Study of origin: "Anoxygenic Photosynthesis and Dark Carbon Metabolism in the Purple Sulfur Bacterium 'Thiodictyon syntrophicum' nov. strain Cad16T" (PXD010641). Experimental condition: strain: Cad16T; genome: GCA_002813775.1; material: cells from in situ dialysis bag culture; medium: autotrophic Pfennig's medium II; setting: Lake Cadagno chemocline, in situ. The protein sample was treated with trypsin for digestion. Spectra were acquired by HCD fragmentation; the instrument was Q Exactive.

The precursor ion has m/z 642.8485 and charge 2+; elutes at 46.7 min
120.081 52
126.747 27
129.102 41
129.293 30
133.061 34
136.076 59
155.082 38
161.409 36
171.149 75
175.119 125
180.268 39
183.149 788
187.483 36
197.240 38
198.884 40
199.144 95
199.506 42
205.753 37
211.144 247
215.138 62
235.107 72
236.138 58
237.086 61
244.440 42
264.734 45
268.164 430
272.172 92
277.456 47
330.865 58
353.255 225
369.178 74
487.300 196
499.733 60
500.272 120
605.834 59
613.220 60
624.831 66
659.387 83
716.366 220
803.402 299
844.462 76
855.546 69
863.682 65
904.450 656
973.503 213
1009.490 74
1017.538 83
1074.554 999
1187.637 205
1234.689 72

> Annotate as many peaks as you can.
1074.554: y10; 183.149: a2; 904.450: y8; 268.164: b3; 803.402: y7; 211.144: b2; 716.366: y6; 1187.637: y11; 487.300: y4; 175.119: y1; 1017.538: y9; 215.138: int. LT

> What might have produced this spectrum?
PLGLTSNDALQR
Confidence: 99%

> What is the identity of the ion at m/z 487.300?
You are looking at y4 at m/z 487.300, which corresponds to the last 4 residues (ALQR), charge 1+.

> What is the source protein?
tRNA pseudouridine synthase B (truB, A0A2K8UGJ8), residues 21 to 32.

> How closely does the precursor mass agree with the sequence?
That is an error of -0.7 ppm, since the calculated m/z is 642.8490.